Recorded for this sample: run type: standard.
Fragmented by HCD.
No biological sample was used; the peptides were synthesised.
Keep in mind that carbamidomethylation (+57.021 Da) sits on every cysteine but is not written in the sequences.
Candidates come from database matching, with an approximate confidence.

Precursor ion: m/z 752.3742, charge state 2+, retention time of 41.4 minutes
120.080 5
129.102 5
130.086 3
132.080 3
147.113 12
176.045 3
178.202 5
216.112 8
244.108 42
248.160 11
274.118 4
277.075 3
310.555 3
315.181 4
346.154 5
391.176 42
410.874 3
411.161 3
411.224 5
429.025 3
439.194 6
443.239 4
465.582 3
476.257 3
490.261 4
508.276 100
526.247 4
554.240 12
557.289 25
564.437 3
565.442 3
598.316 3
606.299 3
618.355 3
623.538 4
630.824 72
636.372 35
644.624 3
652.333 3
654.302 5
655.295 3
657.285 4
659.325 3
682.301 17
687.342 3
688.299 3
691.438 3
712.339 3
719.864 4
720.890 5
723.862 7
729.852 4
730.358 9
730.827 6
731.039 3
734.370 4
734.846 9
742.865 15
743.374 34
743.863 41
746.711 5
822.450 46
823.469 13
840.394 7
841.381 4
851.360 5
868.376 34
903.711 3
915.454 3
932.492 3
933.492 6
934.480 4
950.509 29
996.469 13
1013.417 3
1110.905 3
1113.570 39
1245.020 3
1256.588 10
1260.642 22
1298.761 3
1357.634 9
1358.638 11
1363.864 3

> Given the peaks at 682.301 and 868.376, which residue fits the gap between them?
That is a gap of 186.075, so it matches tryptophan (W) (residue mass 186.079).

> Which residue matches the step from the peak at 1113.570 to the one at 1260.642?
That is a gap of 147.072, so it matches phenylalanine (F) (residue mass 147.068).

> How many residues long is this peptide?
It contains 11 residues.

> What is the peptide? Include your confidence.
  GWFYQWKPYTK (99%)

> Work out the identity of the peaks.
508.28: y(4), 630.82: y(9)^2, 822.45: y(6), 391.18: b(3), 244.11: b(2), 743.86: precursor-NH3^2, 1113.57: y(8), 636.37: y(5), 868.38: b(6), 743.37: precursor-H2O^2, 950.51: y(7), 557.29: y(8)^2, 1260.64: y(9), 682.30: b(5), 996.47: b(7), 147.11: y(1), 554.24: b(4), 248.16: y(2), 1358.64: b(10) isotope, 1256.59: b(9), 1357.63: b(10), 216.11: a(2), 723.86: y(10)^2, 654.30: a(5), 129.10: y(1)-H2O, 120.08: immonium F, 411.22: y(3), 315.18: internal WK, 526.25: a(4), 443.24: internal QWK, 490.26: y(4)-H2O, 932.49: y(7)-H2O, 618.36: y(5)-H2O, 606.30: internal YQWK, 130.09: y(1)-NH3